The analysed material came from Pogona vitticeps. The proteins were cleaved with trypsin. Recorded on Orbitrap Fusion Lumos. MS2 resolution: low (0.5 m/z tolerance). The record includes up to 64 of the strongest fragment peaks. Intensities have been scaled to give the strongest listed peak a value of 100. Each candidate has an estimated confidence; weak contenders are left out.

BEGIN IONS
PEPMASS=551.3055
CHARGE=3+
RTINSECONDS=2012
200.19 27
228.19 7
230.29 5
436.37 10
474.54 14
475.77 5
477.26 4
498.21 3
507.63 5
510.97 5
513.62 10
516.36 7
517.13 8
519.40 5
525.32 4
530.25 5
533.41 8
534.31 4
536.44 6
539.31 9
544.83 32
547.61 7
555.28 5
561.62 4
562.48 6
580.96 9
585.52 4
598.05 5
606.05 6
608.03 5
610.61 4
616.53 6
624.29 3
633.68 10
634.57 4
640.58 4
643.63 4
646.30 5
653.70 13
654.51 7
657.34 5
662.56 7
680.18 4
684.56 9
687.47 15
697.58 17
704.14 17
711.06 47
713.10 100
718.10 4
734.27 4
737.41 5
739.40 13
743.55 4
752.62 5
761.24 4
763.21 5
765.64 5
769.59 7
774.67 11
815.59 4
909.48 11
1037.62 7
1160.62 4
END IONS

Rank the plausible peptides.
- NIGTTKKGIGPTYSSK: 0.99

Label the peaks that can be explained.
| m/z | ion |
|---|---|
| 713.10 | y14++ |
| 200.19 | a2 |
| 704.14 | y14-H2O++ |
| 739.40 | y7 |
| 909.48 | y9 |
| 513.62 | y15+++ |
| 633.68 | y12++ |
| 684.56 | y13++ |
| 1037.62 | y10 |
| 228.19 | b2 |
| 769.59 | y15++ |
| 519.40 | y10++ |
| 743.55 | b7 |